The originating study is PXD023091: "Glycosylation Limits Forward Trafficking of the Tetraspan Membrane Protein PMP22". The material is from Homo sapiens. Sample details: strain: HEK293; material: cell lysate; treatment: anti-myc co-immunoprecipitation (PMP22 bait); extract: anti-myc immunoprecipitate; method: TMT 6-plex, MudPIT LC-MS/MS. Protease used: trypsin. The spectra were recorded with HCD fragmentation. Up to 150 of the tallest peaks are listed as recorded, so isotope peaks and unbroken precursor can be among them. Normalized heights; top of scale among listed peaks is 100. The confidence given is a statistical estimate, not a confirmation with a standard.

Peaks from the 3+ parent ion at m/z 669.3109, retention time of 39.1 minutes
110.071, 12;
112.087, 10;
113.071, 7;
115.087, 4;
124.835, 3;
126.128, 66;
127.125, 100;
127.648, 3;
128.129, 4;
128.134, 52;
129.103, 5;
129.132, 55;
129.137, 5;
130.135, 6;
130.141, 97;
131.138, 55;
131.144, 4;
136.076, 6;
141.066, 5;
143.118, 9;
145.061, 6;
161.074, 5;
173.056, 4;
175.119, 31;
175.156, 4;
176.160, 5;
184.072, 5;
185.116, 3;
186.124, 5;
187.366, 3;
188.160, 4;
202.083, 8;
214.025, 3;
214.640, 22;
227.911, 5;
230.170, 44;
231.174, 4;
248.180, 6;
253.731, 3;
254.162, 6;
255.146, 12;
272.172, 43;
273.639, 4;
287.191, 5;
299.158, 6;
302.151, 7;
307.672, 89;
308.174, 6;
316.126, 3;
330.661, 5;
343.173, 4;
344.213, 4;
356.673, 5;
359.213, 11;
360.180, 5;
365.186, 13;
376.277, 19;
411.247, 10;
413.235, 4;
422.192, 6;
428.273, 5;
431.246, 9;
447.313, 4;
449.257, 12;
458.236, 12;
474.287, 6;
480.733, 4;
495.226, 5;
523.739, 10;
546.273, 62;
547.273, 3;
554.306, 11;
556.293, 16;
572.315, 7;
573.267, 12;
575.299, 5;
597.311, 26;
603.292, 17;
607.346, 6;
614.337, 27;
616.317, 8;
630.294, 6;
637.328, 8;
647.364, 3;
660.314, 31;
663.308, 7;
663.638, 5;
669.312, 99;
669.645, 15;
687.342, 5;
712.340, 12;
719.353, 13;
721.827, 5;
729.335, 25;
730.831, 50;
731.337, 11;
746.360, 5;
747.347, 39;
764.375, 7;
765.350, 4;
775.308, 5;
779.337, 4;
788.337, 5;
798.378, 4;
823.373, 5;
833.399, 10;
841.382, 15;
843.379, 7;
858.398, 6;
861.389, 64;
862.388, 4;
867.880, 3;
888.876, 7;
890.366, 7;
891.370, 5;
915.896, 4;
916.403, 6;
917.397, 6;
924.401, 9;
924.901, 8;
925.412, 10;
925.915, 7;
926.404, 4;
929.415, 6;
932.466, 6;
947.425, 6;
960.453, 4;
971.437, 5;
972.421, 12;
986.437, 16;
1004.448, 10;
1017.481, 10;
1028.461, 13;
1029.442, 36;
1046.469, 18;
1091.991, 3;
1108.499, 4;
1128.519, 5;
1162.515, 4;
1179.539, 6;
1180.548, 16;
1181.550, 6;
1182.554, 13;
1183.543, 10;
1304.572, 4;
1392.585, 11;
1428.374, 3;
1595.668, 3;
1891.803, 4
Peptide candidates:
1) (+229.16)-GGSN(+0.98)GGSNVGMEDGERPR [confident]
Chemical formula: C75[13C]4H129N26[15N]O32S
Precursor mass error: -0.7 ppm
Matched intensity: 76%
Source protein: Protein PRRC2A (PRRC2A, P48634)
Protein's organism: Homo sapiens
Assigned peaks: 112.087 [imm R-NH3]; 126.128 [reporter]; 127.125 [reporter]; 128.129 [reporter]; 128.134 [reporter]; 129.132 [reporter]; 129.137 [reporter]; 130.135 [reporter]; 130.141 [reporter]; 131.138 [reporter]; 131.144 [reporter]; 145.061 [int GS]; 173.056 [int N(+0.98)G]; 175.119 [y1]; 184.072 [int SN-H2O]; 202.083 [int SN]; 214.640 [y3++]; 230.170 [intact tag]; 231.174 [intact tag iso1]; 254.162 [y2-H2O]; 255.146 [y2-NH3]; 272.172 [y2]; 287.191 [b1]; 299.158 [y5-NH3++]; 307.672 [y5++]; 308.174 [y5++ iso1]; 316.126 [int GGSN]; 343.173 [int GER]; 344.213 [b2]; 356.673 [y6-NH3++]; 365.186 [y6++]; 411.247 [y3-NH3]; 413.235 [b3-H2O]; 428.273 [y3]; 431.246 [b3]; 495.226 [y8++]; 523.739 [y9++]; 546.273 [b4]; 547.273 [b4 iso1]; 573.267 [y10++]; 575.299 [a5]; 597.311 [y5-NH3]; 603.292 [b5]; 614.337 [y5]; 630.294 [y11++]; 660.314 [b6]; 663.308 [prec-H2O+++]; 663.638 [prec-H2O+++ iso1]; 669.312 [prec+++]; 669.645 [prec+++ iso1]; 712.340 [y6-NH3]; 719.353 [a7]; 721.827 [y14-H2O++]; 729.335 [b7-H2O]; 730.831 [y14++]; 731.337 [y14++ iso1]; 747.347 [b7]; 779.337 [y15-H2O++]; 788.337 [y15++]; 833.399 [a8]; 841.382 [y7-NH3]; 843.379 [b8-H2O]; 861.389 [b8]; 862.388 [b8 iso1]; 867.880 [b16++]; 916.403 [b17++]; 932.466 [a9]; 960.453 [b9]; 971.437 [y8-H2O]; 972.421 [y8-NH3]; 1017.481 [b10]; 1028.461 [y9-H2O]; 1029.442 [y9-NH3]; 1046.469 [y9]; 1128.519 [y10-NH3]; 1392.585 [b13]